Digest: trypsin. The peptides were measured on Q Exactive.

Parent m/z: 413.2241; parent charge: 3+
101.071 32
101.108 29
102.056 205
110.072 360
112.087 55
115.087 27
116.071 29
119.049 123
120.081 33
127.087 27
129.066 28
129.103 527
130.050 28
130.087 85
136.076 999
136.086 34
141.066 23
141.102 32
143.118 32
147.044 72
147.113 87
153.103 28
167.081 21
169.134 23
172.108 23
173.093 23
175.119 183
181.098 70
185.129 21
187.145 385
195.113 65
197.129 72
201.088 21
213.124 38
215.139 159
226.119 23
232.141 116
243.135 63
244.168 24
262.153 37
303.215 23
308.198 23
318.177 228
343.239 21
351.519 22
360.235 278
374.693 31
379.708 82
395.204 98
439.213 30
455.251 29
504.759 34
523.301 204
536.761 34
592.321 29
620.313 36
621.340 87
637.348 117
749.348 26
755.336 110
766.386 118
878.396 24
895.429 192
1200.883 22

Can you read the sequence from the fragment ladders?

Taking the precursor at m/z 413.2241 with its charge of 3+, we get a neutral mass of 1236.650 Da.

y series, C-terminal residue first, counted from water plus a proton (19.018):
y1 147.113: +128.095 = K
y2 303.215: +156.102 = R
y3 360.235: +57.020 = G
y4 523.301: +163.066 = Y
y5 637.348: +114.047 = N
y6 766.386: +129.038 = E
y7 895.429: +129.043 = E
What remains between the final y ion and the whole peptide (MH+)? 342.23 = residues left unassigned

Result: <gap 342.23>EENYGRK, incomplete where a mass is shown.

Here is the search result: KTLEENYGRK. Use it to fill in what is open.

342.23 Da is KTL, whose residues add up to 342.227.
Whole peptide: calculated 1236.646 Da, measured 1236.650.

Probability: 99%
Assigned peaks:
mz,ion
136.076,immonium Y
129.103,y1-H2O+
360.235,y3+
102.056,immonium E
523.301,y4+
895.429,y7+
766.386,y6+
637.348,y5+
147.113,y1+
130.087,y1-NH3+
112.087,immonium R-NH3
213.124,b2-NH3+
262.153,y4++
620.313,y5-NH3+
504.759,y8++
374.693,y6-H2O++
439.213,y7-H2O++
455.251,b4-NH3+
101.108,a1+
878.396,y7-NH3+
303.215,y2+
172.108,y3-NH3++
343.239,b3+